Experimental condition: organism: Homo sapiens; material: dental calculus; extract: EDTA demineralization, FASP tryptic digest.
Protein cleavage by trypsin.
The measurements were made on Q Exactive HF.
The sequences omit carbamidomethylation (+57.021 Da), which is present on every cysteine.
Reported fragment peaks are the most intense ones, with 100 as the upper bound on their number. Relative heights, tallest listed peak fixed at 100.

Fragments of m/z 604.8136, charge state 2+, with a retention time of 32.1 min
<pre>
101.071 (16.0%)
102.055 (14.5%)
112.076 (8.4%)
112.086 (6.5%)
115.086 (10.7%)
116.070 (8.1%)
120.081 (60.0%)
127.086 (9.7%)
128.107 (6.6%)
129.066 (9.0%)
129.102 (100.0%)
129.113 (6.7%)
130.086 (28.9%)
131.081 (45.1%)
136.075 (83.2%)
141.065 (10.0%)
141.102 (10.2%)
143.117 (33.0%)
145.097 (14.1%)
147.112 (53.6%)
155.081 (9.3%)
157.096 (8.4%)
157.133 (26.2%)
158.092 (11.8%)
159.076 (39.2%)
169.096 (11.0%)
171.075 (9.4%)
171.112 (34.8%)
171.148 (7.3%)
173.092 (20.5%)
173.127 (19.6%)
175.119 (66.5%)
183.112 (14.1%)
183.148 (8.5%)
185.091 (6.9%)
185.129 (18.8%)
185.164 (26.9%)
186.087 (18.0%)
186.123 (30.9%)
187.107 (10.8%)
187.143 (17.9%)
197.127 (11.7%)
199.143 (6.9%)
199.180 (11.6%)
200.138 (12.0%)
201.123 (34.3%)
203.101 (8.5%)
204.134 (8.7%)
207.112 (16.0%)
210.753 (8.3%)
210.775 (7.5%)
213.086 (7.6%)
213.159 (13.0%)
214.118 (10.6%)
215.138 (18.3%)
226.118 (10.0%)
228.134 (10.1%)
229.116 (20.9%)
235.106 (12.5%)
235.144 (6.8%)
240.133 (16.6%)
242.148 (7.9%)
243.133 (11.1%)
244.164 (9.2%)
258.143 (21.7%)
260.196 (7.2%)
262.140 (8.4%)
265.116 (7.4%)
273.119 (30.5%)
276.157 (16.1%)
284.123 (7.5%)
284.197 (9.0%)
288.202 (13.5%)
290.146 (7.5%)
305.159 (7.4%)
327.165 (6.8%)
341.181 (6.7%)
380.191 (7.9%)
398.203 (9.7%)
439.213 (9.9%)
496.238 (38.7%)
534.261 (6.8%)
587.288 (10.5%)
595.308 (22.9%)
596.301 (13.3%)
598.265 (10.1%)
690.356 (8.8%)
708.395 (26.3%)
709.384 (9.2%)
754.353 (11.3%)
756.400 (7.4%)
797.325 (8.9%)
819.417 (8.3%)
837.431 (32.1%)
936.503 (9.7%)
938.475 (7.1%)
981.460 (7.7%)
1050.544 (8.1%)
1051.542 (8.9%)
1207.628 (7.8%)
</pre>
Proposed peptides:
  SANVELVGYEK (99%)
Calculated mass: 1207.6085 Da | Mass error: +3.5 ppm | Cleavages seen: 9 of 10 | Measured neutral mass: 1207.613 Da | Residues the ladder does not order: S1-A2
Annotation: imm. E = 102.055 | y1-H2O = 129.102 | y1-NH3 = 130.086 | a2 = 131.081 | imm. Y = 136.075 | b2-H2O = 141.065 | y1 = 147.112 | b2 = 159.076 | y2-H2O = 258.143 | b3 = 273.119 | y2 = 276.157 | y3 = 439.213 | y4 = 496.238 | y5 = 595.308 | p-NH3^2 = 596.301 | y6 = 708.395 | y7-H2O = 819.417 | y7 = 837.431 | y8 = 936.503 | y9 = 1050.544 | y9 M+1 = 1051.542